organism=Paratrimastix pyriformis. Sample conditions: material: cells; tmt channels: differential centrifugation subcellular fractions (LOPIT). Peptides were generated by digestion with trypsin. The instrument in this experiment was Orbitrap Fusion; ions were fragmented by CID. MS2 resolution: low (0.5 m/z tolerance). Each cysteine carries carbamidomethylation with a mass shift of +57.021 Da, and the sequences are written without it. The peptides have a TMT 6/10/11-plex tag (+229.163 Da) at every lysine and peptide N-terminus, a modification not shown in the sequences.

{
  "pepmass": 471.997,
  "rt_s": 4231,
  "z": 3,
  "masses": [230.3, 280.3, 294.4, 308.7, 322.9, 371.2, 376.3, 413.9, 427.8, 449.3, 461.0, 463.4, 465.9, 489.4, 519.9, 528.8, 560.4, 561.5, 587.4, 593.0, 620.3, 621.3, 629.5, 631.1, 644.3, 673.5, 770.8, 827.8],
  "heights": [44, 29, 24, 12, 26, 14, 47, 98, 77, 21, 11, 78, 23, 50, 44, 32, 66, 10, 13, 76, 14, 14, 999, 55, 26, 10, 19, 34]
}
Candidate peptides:
1. KGPIALK (0.99)
Mods: only the fixed ones
Chemical formula: C58[13C]12H123N12[15N]3O14
From protein: Thiol-disulfide oxidoreductase ResA (PAPYR_5178, A0ABQ8UI44)
Order not fixed by the main ion series: none
Labelled peaks: 376.3 [y(1)] | 489.4 [y(2)] | 560.4 [y(3)] | 673.5 [y(4)] | 413.9 [y(6)²⁺] | 587.4 [b(1)] | 294.4 [b(1)²⁺] | 322.9 [b(2)²⁺] | 427.8 [b(4)²⁺] | 463.4 [b(5)²⁺] | 519.9 [b(6)²⁺] | 561.5 [y(3) isotope]